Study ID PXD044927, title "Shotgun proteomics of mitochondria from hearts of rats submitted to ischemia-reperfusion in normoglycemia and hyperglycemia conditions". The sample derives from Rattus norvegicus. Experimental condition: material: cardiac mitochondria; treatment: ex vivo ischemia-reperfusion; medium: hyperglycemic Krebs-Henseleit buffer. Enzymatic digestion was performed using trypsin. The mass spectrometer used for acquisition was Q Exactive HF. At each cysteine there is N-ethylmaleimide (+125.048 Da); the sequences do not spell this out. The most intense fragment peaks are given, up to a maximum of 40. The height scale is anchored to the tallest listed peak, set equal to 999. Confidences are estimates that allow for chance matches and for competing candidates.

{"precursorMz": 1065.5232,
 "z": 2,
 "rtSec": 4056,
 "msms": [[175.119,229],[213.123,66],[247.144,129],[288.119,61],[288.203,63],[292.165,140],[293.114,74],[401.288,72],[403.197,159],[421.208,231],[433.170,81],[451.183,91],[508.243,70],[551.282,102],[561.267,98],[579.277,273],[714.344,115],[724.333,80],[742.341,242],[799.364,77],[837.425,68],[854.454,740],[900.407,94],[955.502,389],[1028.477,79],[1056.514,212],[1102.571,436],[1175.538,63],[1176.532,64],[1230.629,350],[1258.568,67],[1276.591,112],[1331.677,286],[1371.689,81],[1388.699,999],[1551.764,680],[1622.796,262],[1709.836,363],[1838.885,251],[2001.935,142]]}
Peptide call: KYESAYGTQFTPCQLLR
Certainty: 0.99
Molecular formula: C96H144N24O29S | Calculated mass: 2129.0252 Da | Explained intensity: 96% | Backbone bonds with an ion: 14 of 16 | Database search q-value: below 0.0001 | Organism: Rattus norvegicus | Measured neutral mass: 2129.032 Da | Residues the ladder does not order: P12-Q14
Peak assignments:
y1: 175.119
int(ESA): 288.119
y2: 288.203
b2: 292.165
int(YE): 293.114
y3: 401.288
b3-H2O: 403.197
b3: 421.208
int(YESA): 451.183
b4: 508.243
a5: 551.282
b5-H2O: 561.267
b5: 579.277
a6: 714.344
b6-H2O: 724.333
b6: 742.341
b7: 799.364
y6-NH3: 837.425
y6: 854.454
b8: 900.407
y7: 955.502
b9: 1028.477
parent-H2O²⁺: 1056.514
y8: 1102.571
b10: 1175.538
b10+i: 1176.532
y9: 1230.629
b11-H2O: 1258.568
b11: 1276.591
y10: 1331.677
y11: 1388.699
y12: 1551.764
y13: 1622.796
y14: 1709.836
y15: 1838.885
y16: 2001.935